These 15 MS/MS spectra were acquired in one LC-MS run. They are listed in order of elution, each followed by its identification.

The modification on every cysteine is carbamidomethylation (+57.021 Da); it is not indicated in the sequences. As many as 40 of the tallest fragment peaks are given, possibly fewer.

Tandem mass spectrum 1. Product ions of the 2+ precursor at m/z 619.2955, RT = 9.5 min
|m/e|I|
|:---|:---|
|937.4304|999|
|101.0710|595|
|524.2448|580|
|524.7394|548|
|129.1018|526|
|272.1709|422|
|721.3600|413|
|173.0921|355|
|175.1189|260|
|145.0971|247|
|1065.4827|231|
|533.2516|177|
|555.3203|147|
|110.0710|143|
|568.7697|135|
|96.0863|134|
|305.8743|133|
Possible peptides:
* TAQSESEAMKR [99%]
Monoisotopic mass: 1236.5769 Da
Backbone bonds with an ion: 5 of 10
Observed mass: 1236.576 Da
Peak annotations:
101.0710: imm. Q
145.0971: a2
173.0921: b2
175.1189: y1
524.2448: y9-H2O^2
524.7394: y9-NH3^2
533.2516: y9^2
568.7697: y10^2
721.3600: y6
937.4304: y8
1065.4827: y9

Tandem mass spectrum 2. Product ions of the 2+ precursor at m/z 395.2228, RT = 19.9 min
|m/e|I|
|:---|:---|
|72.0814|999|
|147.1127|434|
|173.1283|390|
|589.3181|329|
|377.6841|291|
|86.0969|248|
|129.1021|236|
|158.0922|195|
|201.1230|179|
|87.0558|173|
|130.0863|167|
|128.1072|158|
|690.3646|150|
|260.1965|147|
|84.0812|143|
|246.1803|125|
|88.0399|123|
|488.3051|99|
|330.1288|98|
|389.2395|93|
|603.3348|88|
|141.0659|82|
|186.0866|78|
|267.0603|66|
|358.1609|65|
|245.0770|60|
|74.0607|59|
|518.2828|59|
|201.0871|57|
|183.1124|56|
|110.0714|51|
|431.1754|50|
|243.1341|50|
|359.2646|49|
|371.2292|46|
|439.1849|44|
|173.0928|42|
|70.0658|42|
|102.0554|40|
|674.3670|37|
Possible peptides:
* VTAEELK [99%]
Monoisotopic mass: 788.4280 Da
Backbone bonds with an ion: 6 of 6
Source protein: Peptidase M20 dimerisation domain-containing protein (A0A7M7HCK2)
Position in protein: 272-278
Observed mass: 788.431 Da
Peak annotations:
72.0814: imm. V
74.0607: imm. T
84.0812: imm. K-NH3
86.0969: imm. L/I
102.0554: imm. E
129.1021: y1-H2O
130.0863: y1-NH3
147.1127: y1
173.0928: TA internal
173.1283: a2
183.1124: b2-H2O
201.0871: AE internal
201.1230: b2
243.1341: EL internal
260.1965: y2
330.1288: AEE internal
371.2292: y3-H2O
389.2395: y3
431.1754: TAEE internal
518.2828: y4
589.3181: y5
690.3646: y6

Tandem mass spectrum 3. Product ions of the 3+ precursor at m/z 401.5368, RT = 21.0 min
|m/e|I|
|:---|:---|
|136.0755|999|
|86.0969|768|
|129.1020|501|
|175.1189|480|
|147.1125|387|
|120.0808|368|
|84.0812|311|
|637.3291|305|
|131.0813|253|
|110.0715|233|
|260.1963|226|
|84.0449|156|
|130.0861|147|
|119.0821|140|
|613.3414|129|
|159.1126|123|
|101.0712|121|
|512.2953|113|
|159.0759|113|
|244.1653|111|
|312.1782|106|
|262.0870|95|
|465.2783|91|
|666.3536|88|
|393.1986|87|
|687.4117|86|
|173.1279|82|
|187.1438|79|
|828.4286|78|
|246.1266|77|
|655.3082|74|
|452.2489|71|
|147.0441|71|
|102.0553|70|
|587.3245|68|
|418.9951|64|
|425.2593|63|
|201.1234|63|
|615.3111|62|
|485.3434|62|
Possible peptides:
* TCLSQTSLHR [99%]
Monoisotopic mass: 1201.5874 Da
Backbone bonds with an ion: 7 of 9
Source protein: E2 ubiquitin-conjugating enzyme (A0A7M7QGP9)
Position in protein: 360-369
Observed mass: 1201.589 Da
Peak annotations:
84.0449: imm. Q-NH3
86.0969: imm. L/I
101.0712: imm. Q
110.0715: imm. H
175.1189: y1
262.0870: b2
312.1782: y2
425.2593: y3
512.2953: y4
613.3414: y5
828.4286: y7

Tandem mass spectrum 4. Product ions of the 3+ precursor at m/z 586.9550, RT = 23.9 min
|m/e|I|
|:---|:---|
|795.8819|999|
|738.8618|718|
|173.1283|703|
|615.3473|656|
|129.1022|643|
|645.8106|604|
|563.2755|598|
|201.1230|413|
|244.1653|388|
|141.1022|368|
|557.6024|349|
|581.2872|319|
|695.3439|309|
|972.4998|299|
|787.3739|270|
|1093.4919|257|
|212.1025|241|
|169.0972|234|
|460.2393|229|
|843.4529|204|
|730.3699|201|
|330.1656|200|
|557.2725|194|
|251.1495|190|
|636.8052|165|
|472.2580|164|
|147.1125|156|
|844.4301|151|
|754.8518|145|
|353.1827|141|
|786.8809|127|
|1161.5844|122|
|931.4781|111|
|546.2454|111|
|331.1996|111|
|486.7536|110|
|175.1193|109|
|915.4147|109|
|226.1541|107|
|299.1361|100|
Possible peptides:
* APNSVETETVRDESPK [99%]
Monoisotopic mass: 1757.8432 Da
Backbone bonds with an ion: 11 of 15
Source protein: Fatty acid desaturase domain-containing protein (100114730, A0A7M7T994)
Position in protein: 15-30
Observed mass: 1757.843 Da
Peak annotations:
129.1022: y1-H2O
141.1022: a2
147.1125: y1
169.0972: b2
212.1025: PN internal
226.1541: y2-H2O
244.1653: y2
299.1361: PNS internal
331.1996: y3
460.2393: y4
563.2755: y15^3
581.2872: y10^2
636.8052: y11-H2O^2
645.8106: y11^2
695.3439: y12^2
738.8618: y13^2
786.8809: y14-H2O^2
787.3739: y14-NH3^2
795.8819: y14^2
931.4781: y8
Apparently also in the isolation window: SLELDPKNEK, 2+, precursor 586.81. Ions: b2 201.1230, b3 330.1656, y5 615.3473, y6 730.3699, y7 843.4529, y8 972.4998

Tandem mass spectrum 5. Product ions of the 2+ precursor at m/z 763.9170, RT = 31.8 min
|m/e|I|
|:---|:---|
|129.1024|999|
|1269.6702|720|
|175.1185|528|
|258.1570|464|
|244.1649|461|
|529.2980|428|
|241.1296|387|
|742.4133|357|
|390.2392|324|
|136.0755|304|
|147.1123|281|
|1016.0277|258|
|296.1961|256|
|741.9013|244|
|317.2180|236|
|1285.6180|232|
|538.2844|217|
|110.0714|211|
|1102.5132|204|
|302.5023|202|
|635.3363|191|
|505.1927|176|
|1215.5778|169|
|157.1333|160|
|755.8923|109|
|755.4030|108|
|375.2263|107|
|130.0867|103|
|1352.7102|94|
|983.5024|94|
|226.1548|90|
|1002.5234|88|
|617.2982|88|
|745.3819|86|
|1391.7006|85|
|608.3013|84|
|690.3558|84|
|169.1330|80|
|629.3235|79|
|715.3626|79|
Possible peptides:
* TRPAVACGAVGLAQR [90%]
Monoisotopic mass: 1525.8147 Da
Backbone bonds with an ion: 4 of 14
Source protein: Medium-chain specific acyl-CoA dehydrogenase, mitochondrial (100114108, A0A7M7QWU1)
Position in protein: 270-284
Observed mass: 1525.819 Da
Peak annotations:
175.1185: y1
241.1296: b2-NH3
258.1570: b2
635.3363: y13^2
755.4030: precursor-NH3^2
983.5024: b10
1002.5234: y10
1269.6702: y13
1352.7102: b14

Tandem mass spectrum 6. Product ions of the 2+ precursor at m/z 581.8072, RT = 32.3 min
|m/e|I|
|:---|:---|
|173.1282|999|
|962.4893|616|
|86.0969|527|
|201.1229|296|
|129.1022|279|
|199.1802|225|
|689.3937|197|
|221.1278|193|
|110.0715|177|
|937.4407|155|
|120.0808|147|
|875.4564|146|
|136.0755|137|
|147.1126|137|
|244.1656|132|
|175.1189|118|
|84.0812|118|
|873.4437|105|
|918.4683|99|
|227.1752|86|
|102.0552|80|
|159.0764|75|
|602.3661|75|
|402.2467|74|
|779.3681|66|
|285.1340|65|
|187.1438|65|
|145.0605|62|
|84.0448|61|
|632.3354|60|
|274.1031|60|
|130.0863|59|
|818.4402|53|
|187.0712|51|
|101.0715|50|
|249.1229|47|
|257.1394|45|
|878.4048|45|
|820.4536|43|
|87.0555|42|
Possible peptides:
* SISGESSLVQR [99%]
Monoisotopic mass: 1161.5990 Da
Backbone bonds with an ion: 7 of 10
Observed mass: 1161.600 Da
Peak annotations:
84.0448: imm. E-H2O
86.0969: imm. L/I
101.0715: imm. Q
102.0552: imm. E
145.0605: SG internal
159.0764: GE-CO internal
173.1282: a2
175.1189: y1
187.0712: GE internal
201.1229: b2
274.1031: SGE internal
402.2467: y3
602.3661: y5
689.3937: y6
818.4402: y7
875.4564: y8
962.4893: y9

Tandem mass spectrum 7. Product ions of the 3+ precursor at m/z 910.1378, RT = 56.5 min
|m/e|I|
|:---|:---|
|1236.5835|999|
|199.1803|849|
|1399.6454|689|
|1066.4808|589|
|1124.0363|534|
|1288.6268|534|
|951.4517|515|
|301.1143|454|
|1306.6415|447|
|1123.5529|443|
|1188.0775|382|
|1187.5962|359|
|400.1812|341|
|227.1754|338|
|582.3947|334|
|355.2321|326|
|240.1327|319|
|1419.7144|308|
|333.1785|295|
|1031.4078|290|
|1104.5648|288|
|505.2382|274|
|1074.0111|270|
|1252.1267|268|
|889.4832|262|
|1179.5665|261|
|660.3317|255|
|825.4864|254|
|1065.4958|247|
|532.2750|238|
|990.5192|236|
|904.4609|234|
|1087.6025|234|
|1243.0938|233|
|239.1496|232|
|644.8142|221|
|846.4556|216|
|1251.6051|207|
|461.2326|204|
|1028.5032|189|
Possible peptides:
* IIQKVQDYVNKYGLDYQQAQGEK [99%]
Monoisotopic mass: 2727.3868 Da
Backbone bonds with an ion: 15 of 22
Source protein: Uncharacterized protein (A0A7M7G0T6)
Position in protein: 177-199
Observed mass: 2727.392 Da
Peak annotations:
199.1803: a2
227.1754: b2
333.1785: y3
355.2321: b3
461.2326: y4
532.2750: y5
582.3947: b5
660.3317: y6
825.4864: b7
889.4832: b15^2
904.4609: precursor-NH3^3
951.4517: y8
1065.4958: y18-NH3^2
1066.4808: y9
1074.0111: y18^2
1087.6025: b9
1123.5529: y19^2
1179.5665: y10
1187.5962: y20^2
1236.5835: y11
1243.0938: y21-NH3^2
1251.6051: y21^2
1399.6454: y12

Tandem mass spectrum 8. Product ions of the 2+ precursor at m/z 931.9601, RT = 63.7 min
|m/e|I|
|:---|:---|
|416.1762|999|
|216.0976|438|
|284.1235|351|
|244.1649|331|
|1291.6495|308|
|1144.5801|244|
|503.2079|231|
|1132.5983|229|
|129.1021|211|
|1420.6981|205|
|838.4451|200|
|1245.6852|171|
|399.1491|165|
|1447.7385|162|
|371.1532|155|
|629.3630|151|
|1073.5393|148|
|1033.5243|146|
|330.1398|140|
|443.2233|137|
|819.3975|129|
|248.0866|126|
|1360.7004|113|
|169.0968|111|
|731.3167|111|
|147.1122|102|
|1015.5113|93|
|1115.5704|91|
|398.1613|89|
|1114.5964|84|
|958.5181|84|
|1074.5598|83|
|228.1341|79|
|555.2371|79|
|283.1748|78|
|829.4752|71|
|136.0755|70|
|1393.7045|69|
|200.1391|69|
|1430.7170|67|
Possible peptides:
* KYQENGVLTVIDSPADN [90%]
Monoisotopic mass: 1861.9058 Da
Backbone bonds with an ion: 7 of 16
Source protein: m7GpppX diphosphatase (100121865, A0A7M7GFC5)
Position in protein: 330-346
Observed mass: 1861.906 Da
Peak annotations:
136.0755: imm. Y
169.0968: PA internal
248.0866: y2
284.1235: PAD internal
371.1532: DSPA internal
398.1613: y4-H2O
399.1491: y4-NH3
416.1762: y4
503.2079: y5
731.3167: y7
819.3975: b7
1015.5113: b9-H2O
1033.5243: b9
1114.5964: b10-H2O
1115.5704: b10-NH3
1132.5983: b10
1245.6852: b11
1360.7004: b12
1430.7170: b13-NH3
1447.7385: b13

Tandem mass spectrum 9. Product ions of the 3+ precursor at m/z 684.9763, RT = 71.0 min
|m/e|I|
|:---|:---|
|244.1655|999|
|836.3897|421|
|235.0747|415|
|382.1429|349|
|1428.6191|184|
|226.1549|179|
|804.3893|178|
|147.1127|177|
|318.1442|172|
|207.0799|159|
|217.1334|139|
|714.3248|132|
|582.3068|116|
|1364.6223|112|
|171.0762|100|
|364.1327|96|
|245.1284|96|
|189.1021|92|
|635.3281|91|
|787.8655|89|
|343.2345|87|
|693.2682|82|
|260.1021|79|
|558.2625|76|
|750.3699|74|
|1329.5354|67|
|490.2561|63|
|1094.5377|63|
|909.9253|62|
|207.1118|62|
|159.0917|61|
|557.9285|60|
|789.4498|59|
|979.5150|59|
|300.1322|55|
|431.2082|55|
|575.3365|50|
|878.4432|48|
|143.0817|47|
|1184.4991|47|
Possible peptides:
* M(+15.99)SFPFWM(+15.99)DTKDYEVPK [99%]
Monoisotopic mass: 2051.9009 Da
Backbone bonds with an ion: 10 of 15
Source protein: Uncharacterized protein (A0A7M7IX93)
Position in protein: 249-264
Observed mass: 2051.907 Da
Peak annotations:
147.1127: y1
159.0917: imm. W
171.0762: b2-CH4SO
207.0799: a2
217.1334: FP-CO internal
226.1549: y2-H2O
235.0747: b2
244.1655: y2
245.1284: FP internal
318.1442: b3-CH4SO
343.2345: y3
364.1327: b3-H2O
382.1429: b3
431.2082: PFW internal
490.2561: y8^2
557.9285: y13^3
558.2625: y13^3 isotope
693.2682: PFWM(+15.99)D internal
714.3248: y11^2
750.3699: y6
787.8655: y12^2
804.3893: y13-CH4SO^2
836.3897: y13^2
909.9253: y14^2
979.5150: y8
1094.5377: y9

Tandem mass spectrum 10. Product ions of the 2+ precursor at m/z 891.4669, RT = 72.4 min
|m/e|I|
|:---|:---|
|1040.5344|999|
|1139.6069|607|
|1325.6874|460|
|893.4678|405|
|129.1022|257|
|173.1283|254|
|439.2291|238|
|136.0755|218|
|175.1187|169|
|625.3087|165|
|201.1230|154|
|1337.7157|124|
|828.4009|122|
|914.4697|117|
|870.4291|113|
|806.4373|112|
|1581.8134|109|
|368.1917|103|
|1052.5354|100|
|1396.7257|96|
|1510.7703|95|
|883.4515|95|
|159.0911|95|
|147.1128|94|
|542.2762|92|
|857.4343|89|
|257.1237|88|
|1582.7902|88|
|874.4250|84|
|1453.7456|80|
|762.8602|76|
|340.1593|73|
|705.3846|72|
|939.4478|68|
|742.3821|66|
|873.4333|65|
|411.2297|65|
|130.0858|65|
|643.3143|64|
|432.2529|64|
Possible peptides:
* TVAGGAWVFSTTTAASVR [99%]
Monoisotopic mass: 1780.9108 Da
Backbone bonds with an ion: 12 of 17
Source protein: 60S ribosomal protein L37a (100118269, A0A7M7IUW2)
Position in protein: 122-139
Observed mass: 1780.919 Da
Peak annotations:
159.0911: imm. W
173.1283: a2
175.1187: y1
201.1230: b2
257.1237: AGGA internal
368.1917: b5-H2O
432.2529: y4
439.2291: b6-H2O
625.3087: b7-H2O
643.3143: b7
705.3846: y7
742.3821: b8
806.4373: y8
893.4678: y9
1040.5344: y10
1139.6069: y11
1325.6874: y12
1396.7257: y13
1453.7456: y14
1510.7703: y15
1581.8134: y16

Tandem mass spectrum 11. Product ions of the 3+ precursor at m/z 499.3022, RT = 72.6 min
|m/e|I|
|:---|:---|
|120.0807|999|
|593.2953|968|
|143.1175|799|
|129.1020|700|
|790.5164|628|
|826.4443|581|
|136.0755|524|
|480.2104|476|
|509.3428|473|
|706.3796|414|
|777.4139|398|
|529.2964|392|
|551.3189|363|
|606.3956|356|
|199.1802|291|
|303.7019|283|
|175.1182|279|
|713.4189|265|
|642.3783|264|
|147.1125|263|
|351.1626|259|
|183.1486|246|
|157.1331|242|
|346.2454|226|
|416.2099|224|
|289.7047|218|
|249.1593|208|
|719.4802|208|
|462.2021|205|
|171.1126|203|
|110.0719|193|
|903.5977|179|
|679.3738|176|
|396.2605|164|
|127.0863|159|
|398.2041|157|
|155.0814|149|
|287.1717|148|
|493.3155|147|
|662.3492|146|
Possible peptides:
* GPIKIPIALLEM(+15.99)GK [99%]
Monoisotopic mass: 1494.8844 Da
Backbone bonds with an ion: 9 of 13
Observed mass: 1494.885 Da
Peak annotations:
127.0863: a2
129.1020: y1-H2O
147.1125: y1
155.0814: b2
287.1717: y3-CH4SO
303.7019: b6^2
396.2605: b4
416.2099: y4-CH4SO
462.2021: y4-H2O
480.2104: y4
509.3428: b5
529.2964: y5-CH4SO
593.2953: y5
606.3956: b6
642.3783: y6-CH4SO
706.3796: y6
713.4189: y7-CH4SO
719.4802: b7
777.4139: y7
790.5164: b8
903.5977: b9

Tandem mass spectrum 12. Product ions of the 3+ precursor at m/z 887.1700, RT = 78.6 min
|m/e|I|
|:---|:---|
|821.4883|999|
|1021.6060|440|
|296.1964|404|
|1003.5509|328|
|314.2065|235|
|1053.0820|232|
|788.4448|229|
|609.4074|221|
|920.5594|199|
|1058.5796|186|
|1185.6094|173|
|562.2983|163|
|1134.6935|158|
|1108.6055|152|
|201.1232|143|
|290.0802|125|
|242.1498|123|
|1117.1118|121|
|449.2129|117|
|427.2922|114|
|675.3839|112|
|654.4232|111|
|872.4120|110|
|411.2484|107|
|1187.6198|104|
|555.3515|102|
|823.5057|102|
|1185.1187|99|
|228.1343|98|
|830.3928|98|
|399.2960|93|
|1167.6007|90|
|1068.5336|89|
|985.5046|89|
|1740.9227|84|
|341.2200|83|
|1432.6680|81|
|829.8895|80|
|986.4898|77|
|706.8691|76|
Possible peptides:
* LSLLQVGQDGKGSELLTVPDHVIIK [90%]
Monoisotopic mass: 2658.4956 Da
Backbone bonds with an ion: 11 of 24
Source protein: Uncharacterized protein (100115831, A0A7M7H1W5)
Position in protein: 246-270
Observed mass: 2658.488 Da
Peak annotations:
201.1232: b2
228.1343: QV internal
242.1498: LQ internal
296.1964: b3-H2O
314.2065: b3
341.2200: LQV internal
399.2960: a4
411.2484: y7^2
427.2922: b4
449.2129: VPDH internal
555.3515: b5
562.2983: PDHVI internal
609.4074: y5
654.4232: b6
675.3839: PDHVII internal
706.8691: b14^2
821.4883: y7
920.5594: y8
1003.5509: y19^2
1021.6060: y9
1053.0820: y20^2
1108.6055: y21-NH3^2
1117.1118: y21^2
1134.6935: y10

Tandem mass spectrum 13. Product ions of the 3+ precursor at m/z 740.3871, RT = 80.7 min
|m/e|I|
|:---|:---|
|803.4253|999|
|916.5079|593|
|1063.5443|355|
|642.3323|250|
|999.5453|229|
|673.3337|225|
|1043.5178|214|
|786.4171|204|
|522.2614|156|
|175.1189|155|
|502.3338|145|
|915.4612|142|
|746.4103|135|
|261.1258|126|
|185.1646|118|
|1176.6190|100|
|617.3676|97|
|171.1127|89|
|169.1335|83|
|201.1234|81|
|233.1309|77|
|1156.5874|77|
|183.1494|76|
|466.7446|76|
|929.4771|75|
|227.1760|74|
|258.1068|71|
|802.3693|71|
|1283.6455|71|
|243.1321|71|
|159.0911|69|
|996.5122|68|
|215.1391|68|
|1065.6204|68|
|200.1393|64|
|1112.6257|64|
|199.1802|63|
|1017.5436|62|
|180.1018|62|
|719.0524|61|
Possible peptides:
* LGKCDVIEQIM(+15.99)IGEDTILR [99%]
Monoisotopic mass: 2218.1337 Da
Backbone bonds with an ion: 11 of 18
Source protein: T-complex protein 1 subunit beta (A0A7M7LNN9)
Position in protein: 342-360
Observed mass: 2218.139 Da
Peak annotations:
171.1127: b2
175.1189: y1
199.1802: IL-CO internal
215.1391: TI internal
227.1760: IL internal
233.1309: IM(+15.99)-CO internal
243.1321: IE internal
258.1068: EQ internal
261.1258: IM(+15.99) internal
502.3338: y4
522.2614: b9^2
673.3337: b6
719.0524: precursor-CH4SO^3
746.4103: y6
786.4171: b7
803.4253: y7
915.4612: b8
916.5079: y8
999.5453: y9-CH4SO
1043.5178: b9
1063.5443: y9
1112.6257: y10-CH4SO
1176.6190: y10

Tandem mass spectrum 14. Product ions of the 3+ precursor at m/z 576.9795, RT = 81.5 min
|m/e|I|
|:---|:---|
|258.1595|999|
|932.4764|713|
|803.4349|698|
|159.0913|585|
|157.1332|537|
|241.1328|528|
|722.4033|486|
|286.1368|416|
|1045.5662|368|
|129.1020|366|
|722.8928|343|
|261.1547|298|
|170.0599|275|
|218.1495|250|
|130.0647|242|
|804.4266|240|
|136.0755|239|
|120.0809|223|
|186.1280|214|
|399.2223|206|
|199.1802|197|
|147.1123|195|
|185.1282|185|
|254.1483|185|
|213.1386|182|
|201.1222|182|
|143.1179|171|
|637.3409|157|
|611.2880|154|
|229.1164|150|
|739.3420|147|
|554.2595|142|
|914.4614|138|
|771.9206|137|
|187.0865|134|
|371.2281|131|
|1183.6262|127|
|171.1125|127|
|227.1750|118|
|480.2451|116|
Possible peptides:
* WVGLDLLEGTIRDNK [99%]
Monoisotopic mass: 1727.9206 Da
Backbone bonds with an ion: 7 of 14
Source protein: T-complex protein 1 subunit alpha (100115577, A0A7M7G490)
Position in protein: 488-502
Observed mass: 1727.917 Da
Peak annotations:
129.1020: y1-H2O
143.1179: GL-CO internal
147.1123: y1
159.0913: imm. W
171.1125: GL internal
199.1802: LL-CO internal
201.1222: LD-CO internal
227.1750: LL internal
229.1164: LD internal
258.1595: a2
261.1547: y2
286.1368: GLD internal
399.2223: GLDL internal
637.3409: y11^2
771.9206: y14^2
803.4349: y7
914.4614: y8-H2O
932.4764: y8
1045.5662: y9

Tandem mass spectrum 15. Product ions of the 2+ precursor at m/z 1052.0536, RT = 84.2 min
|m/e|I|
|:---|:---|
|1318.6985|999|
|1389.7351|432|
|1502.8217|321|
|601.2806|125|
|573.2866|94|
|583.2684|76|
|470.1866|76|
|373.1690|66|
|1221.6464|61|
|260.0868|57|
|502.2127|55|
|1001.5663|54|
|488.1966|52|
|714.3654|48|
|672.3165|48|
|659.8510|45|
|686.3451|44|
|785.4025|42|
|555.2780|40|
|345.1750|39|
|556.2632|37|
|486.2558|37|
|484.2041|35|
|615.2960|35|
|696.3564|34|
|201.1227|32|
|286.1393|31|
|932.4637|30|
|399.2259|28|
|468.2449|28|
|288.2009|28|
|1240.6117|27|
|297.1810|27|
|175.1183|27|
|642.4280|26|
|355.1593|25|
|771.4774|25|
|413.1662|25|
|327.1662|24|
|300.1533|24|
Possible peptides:
* EVSDGIIAPGYTEEALAVLR [99%]
Monoisotopic mass: 2102.0895 Da
Backbone bonds with an ion: 10 of 19
Source protein: Bifunctional purine biosynthesis protein ATIC (100116524, A0A7M7IVY6)
Position in protein: 337-356
Observed mass: 2102.093 Da
Peak annotations:
175.1183: y1
201.1227: a2
260.0868: SDG internal
286.1393: DGI internal
288.2009: y2
373.1690: SDGI internal
399.2259: DGII internal
413.1662: b4-H2O
470.1866: b5-H2O
488.1966: b5
573.2866: a6
583.2684: b6-H2O
601.2806: b6
642.4280: y6
659.8510: y12^2
696.3564: b7-H2O
714.3654: b7
771.4774: y7
785.4025: b8
1001.5663: y9
1221.6464: y11
1318.6985: y12
1389.7351: y13
1502.8217: y14

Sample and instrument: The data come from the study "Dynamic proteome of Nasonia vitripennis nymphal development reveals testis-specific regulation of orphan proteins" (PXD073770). organism=Nasonia vitripennis. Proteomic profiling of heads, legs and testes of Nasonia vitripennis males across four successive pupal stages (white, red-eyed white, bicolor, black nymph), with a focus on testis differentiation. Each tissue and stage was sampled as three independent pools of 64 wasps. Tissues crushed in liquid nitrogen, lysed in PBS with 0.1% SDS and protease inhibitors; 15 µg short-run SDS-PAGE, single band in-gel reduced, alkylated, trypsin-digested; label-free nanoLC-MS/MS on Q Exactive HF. Enzymatic digestion was performed using trypsin. Mass spectrometer used: Q Exactive HF.